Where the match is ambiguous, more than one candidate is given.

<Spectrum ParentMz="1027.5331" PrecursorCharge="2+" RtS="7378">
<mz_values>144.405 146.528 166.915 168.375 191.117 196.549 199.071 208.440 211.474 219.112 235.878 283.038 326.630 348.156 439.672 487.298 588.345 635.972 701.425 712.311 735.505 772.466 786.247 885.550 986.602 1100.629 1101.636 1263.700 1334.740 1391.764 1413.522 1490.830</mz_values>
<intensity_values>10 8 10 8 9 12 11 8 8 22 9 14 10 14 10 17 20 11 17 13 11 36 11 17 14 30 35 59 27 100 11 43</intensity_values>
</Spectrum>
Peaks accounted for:
487.298 → y4
588.345 → y5 +T
701.425 → y6 +L
772.466 → y7 +A
885.550 → y8 +I
986.602 → y9 +T
1263.700 → y11 +YN
1334.740 → y12 +A
1391.764 → y13 +G
1490.830 → y14 +V
219.112 → b2 +FA
348.156 → b3 +E
191.117 → a2
Match: FAESEVGAYNTIALTALQR 0.99
Elemental formula: C91H144N24O30
Calculated monoisotopic mass: 2053.0480 Da
Precursor mass error: +1.8 ppm
Intensity explained: 62%
Cleavages seen: 12 of 18
Protein: Microsomal triglyceride transfer protein (MTTP, A0A671WSL7)
Location: 529-547
Measured neutral mass: 2053.052 Da

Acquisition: The sample was obtained from Sparus aurata. Sample conditions: material: liver; trial: net handling; time: 45 days. Protease used: trypsin. Spectra were acquired on Q Exactive.